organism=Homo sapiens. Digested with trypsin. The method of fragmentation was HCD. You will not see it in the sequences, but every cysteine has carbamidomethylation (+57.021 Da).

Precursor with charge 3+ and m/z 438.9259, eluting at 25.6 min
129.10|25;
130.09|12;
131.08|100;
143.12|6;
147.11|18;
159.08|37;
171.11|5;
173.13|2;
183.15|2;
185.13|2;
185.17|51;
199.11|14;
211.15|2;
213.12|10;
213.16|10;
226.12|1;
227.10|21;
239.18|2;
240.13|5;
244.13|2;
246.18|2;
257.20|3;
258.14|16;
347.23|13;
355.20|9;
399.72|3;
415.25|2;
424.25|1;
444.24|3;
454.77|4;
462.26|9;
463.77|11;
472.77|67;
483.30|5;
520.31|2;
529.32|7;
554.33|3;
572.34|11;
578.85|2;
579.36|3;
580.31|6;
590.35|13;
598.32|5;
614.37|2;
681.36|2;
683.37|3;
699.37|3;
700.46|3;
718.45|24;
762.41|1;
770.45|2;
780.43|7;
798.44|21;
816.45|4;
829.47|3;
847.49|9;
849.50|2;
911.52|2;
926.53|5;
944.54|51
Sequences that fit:
* SAVIPEKKDTVK (confidence 0.99)
Calculated mass: 1313.7555 Da | Intensity explained: 88% | Taxon: Homo sapiens | Observed mass: 1313.756 Da | Order not fixed by the main ion series: none
Fragment annotation: 147.11 [y1] | 246.18 [y2] | 347.23 [y3] | 462.26 [y4] | 590.35 [y5] | 718.45 [y6] | 847.49 [y7] | 424.25 [y7++] | 944.54 [y8] | 472.77 [y8++] | 529.32 [y9++] | 578.85 [y10++] | 614.37 [y11++] | 159.08 [b2] | 258.14 [b3] | 129.10 [y1-H2O] | 130.09 [y1-NH3] | 444.24 [y4-H2O] | 572.34 [y5-H2O] | 829.47 [y7-H2O] | 415.25 [y7-H2O++] | 926.53 [y8-H2O] | 463.77 [y8-H2O++] | 520.31 [y9-H2O++] | 240.13 [b3-H2O] | 131.08 [a2] | 143.12 [int AV-CO] | 171.11 [int AV] | 183.15 [int IP-CO] | 185.17 [int VI-CO] | 199.11 [int PE-CO] | 211.15 [int IP] | 213.16 [int VI] | 227.10 [int PE] | 244.13 [int KD] | 257.20 [int KK] | 355.20 [int PEK] | 483.30 [int PEKK] | 598.32 [int PEKKD] | 699.37 [int PEKKDT] | 579.36 [y10++ isotope]